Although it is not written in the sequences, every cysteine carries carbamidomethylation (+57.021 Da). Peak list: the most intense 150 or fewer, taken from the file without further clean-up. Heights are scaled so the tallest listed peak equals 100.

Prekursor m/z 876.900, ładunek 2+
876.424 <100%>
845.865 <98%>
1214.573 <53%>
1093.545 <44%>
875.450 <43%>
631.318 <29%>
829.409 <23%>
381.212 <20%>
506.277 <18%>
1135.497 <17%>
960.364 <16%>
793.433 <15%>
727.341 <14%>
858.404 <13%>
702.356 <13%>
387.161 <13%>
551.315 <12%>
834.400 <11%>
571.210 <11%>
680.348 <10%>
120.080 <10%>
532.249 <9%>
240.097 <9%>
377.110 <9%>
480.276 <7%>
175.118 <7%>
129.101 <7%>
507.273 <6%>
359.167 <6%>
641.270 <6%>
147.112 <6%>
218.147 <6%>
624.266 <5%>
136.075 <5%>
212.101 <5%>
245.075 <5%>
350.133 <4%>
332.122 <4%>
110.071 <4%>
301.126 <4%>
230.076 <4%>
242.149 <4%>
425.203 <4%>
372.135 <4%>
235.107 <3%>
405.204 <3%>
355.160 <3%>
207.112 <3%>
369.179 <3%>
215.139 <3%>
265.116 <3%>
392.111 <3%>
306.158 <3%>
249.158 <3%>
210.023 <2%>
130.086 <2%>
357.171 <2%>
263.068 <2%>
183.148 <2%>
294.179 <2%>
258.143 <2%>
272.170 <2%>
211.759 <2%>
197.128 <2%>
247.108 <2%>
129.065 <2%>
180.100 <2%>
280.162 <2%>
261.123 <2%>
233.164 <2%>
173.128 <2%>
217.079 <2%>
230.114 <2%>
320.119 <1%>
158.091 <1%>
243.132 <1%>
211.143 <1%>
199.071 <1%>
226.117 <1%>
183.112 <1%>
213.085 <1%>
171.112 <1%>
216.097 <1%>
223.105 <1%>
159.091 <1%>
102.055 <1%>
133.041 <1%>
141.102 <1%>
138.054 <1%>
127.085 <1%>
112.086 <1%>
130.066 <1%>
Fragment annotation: imm(E) at 102.055, imm(F) at 120.080, y1-H2O+ at 129.101, y1-NH3+ at 130.086, imm(Y) at 136.075, y1+ at 147.112, a2+ at 212.101, y2+ at 218.147, b2+ at 240.097, internal FSD-H2O at 332.122, internal FSD at 350.133, internal NEL at 357.171, a3+ at 359.167, y3+ at 381.212, b3+ at 387.161, y4+ at 480.276, y5+ at 551.315, b5-H2O+ at 571.210, y12-H2O++ at 631.318, y6+ at 680.348, y7+ at 793.433, b9+ at 960.364, y10+ at 1093.545
Possible identities:
1) [-17.0265]-QQFSDAGNELEAVYAK - 99%
Modifications: cyclisation to pyroglutamate on the N-terminus
Formula: C77H113N19O28
Monoisotopic mass: 1751.8002 Da
Intensity explained: 31%
Bond coverage: 10 of 15
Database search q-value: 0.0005
Observed mass: 1751.785 Da

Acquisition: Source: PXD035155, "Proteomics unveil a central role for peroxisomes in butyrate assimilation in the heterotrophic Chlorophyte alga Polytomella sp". The biological source of the sample is Polytomella sp. SAG 198.80. Recorded for this sample: strain: SAG 198.80; material: cells; medium: HAP medium with acetate (1 gC/L); time: exponential growth phase. enzyme=trypsin. Tandem mass spectra were obtained on Q Exactive HF.